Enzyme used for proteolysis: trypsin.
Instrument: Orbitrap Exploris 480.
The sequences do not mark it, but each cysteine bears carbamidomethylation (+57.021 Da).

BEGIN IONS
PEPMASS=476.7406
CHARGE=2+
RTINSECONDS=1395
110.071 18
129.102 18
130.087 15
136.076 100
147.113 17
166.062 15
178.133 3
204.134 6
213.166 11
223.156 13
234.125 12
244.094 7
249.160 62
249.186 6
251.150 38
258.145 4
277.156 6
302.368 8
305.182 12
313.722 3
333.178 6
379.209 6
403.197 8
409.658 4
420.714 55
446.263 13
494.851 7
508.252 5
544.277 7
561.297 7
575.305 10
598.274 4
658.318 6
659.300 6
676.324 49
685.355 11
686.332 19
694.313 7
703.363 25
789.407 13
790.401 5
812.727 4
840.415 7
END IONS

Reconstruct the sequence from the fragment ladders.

The 2+ precursor ion, m/z 476.7406, has neutral mass 951.467 Da.

Start at 19.018 (water plus a proton) and follow the y series from the C-terminus:
y1 147.113: +128.095 = K
y2 204.134: +57.021 = G
y3 305.182: +101.048 = T
y5 561.297: +256.115 = tentatively Q + Q
y6 676.324: +115.027 = D
y7 789.407: +113.083 = L/I
From the last y ion up to MH+: 163.07 = Y

These steps get as far as YLD(256.115 Da)TGK, leaving the gaps open. Read L as L or I.

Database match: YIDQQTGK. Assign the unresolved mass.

QQ accounts for the 256.115 gap (calc. 256.117).
Whole peptide: calculated 951.466 Da, measured 951.467.

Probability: 0.99
Fragment matches: 147.113 = y1, 204.134 = y2, 305.182 = y3, 561.297 = y5, 676.324 = y6, 789.407 = y7, 277.156 = b2, 129.102 = y1-H2O, 130.087 = y1-NH3, 544.277 = y5-NH3, 658.318 = y6-H2O, 659.300 = y6-NH3, 249.160 = a2, 244.094 = int. DQ, 136.076 = immonium Y
Likely co-fragmented peptide: LHQELGEK [z=2] - 251.150 = b2, 333.178 = y3, 379.209 = b3, 446.263 = y4, 508.252 = b4, 575.305 = y5, 703.363 = y6